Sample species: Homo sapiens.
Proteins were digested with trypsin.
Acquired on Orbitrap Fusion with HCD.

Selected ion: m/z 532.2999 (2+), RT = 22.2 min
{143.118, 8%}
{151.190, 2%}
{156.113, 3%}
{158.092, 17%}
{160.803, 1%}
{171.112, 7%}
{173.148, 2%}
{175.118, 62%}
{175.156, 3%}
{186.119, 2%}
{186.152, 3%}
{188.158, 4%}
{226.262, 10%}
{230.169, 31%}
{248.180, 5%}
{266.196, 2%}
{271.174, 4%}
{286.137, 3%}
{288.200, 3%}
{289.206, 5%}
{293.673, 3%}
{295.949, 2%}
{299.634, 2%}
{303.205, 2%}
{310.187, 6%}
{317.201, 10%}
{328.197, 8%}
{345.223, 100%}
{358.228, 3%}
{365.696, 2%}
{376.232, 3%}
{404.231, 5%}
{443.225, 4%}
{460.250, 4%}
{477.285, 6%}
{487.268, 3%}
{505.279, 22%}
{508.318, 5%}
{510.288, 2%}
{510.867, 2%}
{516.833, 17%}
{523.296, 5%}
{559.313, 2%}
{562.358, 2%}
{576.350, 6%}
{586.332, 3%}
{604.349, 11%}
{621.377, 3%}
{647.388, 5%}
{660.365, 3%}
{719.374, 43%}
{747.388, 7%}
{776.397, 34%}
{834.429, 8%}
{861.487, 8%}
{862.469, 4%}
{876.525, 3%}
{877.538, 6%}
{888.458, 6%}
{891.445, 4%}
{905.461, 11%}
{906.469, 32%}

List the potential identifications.
[TMT6plex]-SSTVDGLR
P(correct): 0.99
Not ruled out: -

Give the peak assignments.
* 143.118 = internal GL-CO
* 158.092 = y1-NH3
* 171.112 = internal GL
* 175.118 = y1
* 230.169 = whole tag
* 271.174 = y2-NH3
* 286.137 = internal DGL
* 288.200 = y2
* 289.206 = a1
* 317.201 = b1
* 328.197 = y3-NH3
* 345.223 = y3
* 376.232 = a2
* 404.231 = b2
* 443.225 = y4-NH3
* 460.250 = y4
* 477.285 = a3
* 487.268 = b3-H2O
* 505.279 = b3
* 523.296 = p-H2O++
* 559.313 = y5
* 576.350 = a4
* 586.332 = b4-H2O
* 604.349 = b4
* 660.365 = y6
* 719.374 = b5
* 747.388 = y7
* 776.397 = b6

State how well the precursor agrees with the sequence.
Calculation gives m/z 532.3009, hence an error of -1.9 ppm.

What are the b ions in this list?
b1, b2, b3, b4, b5 and b6.